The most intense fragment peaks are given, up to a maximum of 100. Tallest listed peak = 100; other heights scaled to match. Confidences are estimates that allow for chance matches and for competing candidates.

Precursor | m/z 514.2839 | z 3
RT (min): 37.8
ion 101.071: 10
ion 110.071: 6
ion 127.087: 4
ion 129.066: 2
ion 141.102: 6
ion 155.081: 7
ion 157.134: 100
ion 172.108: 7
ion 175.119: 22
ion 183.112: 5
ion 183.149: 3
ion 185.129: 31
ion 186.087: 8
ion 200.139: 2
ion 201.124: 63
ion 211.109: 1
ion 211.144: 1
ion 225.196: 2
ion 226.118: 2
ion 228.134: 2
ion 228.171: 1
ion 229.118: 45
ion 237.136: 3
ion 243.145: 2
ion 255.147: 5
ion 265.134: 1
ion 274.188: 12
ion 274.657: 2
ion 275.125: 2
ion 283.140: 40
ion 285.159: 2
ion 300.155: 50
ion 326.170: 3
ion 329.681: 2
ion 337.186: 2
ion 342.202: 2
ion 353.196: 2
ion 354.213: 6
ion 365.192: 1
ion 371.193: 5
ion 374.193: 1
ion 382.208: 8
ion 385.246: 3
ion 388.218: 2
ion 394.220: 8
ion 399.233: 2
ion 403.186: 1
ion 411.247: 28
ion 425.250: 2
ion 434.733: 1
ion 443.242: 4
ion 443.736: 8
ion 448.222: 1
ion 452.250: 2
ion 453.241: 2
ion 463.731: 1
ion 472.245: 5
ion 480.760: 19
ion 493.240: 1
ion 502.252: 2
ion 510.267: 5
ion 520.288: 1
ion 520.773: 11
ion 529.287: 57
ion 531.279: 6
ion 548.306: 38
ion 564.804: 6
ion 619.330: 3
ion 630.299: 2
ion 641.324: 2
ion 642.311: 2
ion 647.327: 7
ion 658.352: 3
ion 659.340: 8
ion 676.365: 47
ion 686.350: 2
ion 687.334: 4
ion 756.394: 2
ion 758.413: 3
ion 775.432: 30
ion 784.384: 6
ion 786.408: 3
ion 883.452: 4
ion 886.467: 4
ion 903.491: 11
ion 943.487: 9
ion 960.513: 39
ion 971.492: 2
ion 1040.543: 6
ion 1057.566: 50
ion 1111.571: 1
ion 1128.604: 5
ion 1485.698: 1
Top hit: ALDLAPGQVQHHVR (almost certain)
Calculated monoisotopic mass: 1539.8270 Da
Error: +1.9 ppm
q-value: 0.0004
Protein: Winged helix-turn-helix transcriptional regulator (FQA18_15905, A0A558G7F8)
Residues: 26-39
Fragment annotation: {"101.071": "Imm-Q", "110.071": "Imm-H", "127.087": "int. PG-CO", "155.081": "int. PG", "157.134": "a2", "175.119": "y1", "185.129": "b2", "186.087": "int. GQ", "200.139": "int. QV-CO", "201.124": "int. LD-CO", "226.118": "int. APG", "228.134": "int. QV", "229.118": "int. LD", "237.136": "int. HV", "274.188": "y2", "274.657": "y4 2+", "275.125": "int. HH", "283.140": "int. PGQ", "300.155": "b3", "342.202": "int. LDL", "365.192": "int. VQH", "374.193": "int. HHV", "382.208": "int. PGQV", "388.218": "y6 2+", "394.220": "y3-NH3", "403.186": "int. QHH", "411.247": "y3", "443.736": "y7-NH3 2+", "452.250": "y7 2+", "472.245": "y8-NH3 2+", "480.760": "y8 2+", "502.252": "int. VQHH", "510.267": "int. PGQVQ", "520.773": "y9-NH3 2+", "529.287": "y9 2+", "531.279": "y4-NH3", "548.306": "y4", "564.804": "y10 2+", "647.327": "int. PGQVQH", "659.340": "y5-NH3", "676.365": "y5", "758.413": "y6-NH3", "775.432": "y6", "886.467": "y7-NH3", "903.491": "y7", "943.487": "y8-NH3", "960.513": "y8", "1040.543": "y9-NH3", "1057.566": "y9", "1111.571": "y10-NH3", "1128.604": "y10"}

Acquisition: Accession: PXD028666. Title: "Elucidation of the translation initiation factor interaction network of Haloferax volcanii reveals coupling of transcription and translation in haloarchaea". The sample was taken from Haloferax volcanii. The study maps the protein-protein interaction network of archaeal translation initiation factors and RNA polymerase subunits in Haloferax volcanii. N-terminally His6-tagged baits were overproduced in deletion or wild-type strains, affinity isolated under high salt, and co-isolated proteins identified by LC-MS/MS, with DHFR-overproducing and empty-vector strains as negative controls, in three biological replicates. Sample conditions: material: cytoplasmic extract, nickel affinity eluate; extract: His6-tag co-affinity isolation, tryptic digest. Proteolysis: trypsin. Data were collected with HCD fragmentation on LTQ Orbitrap Velos.